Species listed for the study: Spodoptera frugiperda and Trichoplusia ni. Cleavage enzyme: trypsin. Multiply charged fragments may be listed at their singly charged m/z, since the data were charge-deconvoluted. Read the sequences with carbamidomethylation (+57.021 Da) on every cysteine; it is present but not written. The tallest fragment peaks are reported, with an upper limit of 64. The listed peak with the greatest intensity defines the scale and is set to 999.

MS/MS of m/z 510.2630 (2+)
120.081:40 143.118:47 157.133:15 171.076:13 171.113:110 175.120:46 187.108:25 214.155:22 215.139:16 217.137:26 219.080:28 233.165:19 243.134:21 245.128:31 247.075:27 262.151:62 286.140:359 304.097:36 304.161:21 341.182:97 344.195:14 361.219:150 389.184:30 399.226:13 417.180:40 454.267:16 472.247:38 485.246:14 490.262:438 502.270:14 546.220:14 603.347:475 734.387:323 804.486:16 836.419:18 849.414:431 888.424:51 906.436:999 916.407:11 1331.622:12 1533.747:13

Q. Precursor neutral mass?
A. By the relation M = (m/z − 1.00728) × 2, M is 1018.511 Da.

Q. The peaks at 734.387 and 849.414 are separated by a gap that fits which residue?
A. With a residue mass of 115.027, aspartate (D) matches the gap of 115.027.

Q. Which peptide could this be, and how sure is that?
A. LGDMLEVSR
Confidence: 0.99

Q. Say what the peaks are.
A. 906.436 y8, 603.347 y5, 490.262 y4, 849.414 y7, 286.140 b3, 734.387 y6, 361.219 y3, 171.113 b2, 262.151 y2, 888.424 y8-H2O, 143.118 a2, 175.120 y1, 417.180 b4, 472.247 y4-H2O, 304.097 int(GDM), 389.184 a4, 219.080 int(DM-CO), 247.075 int(DM), 187.108 int(VS), 243.134 int(LE), 215.139 int(LE-CO), 344.195 y3-NH3

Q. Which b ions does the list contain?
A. b2, b3 and b4.

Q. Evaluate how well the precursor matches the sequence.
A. We calculate m/z 510.2631, so the error is -0.3 ppm.

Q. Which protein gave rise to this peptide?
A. Aminopeptidase W07G4.4 (LOC113506144, A0A7E5WVD4, Trichoplusia ni), residues 415 to 423.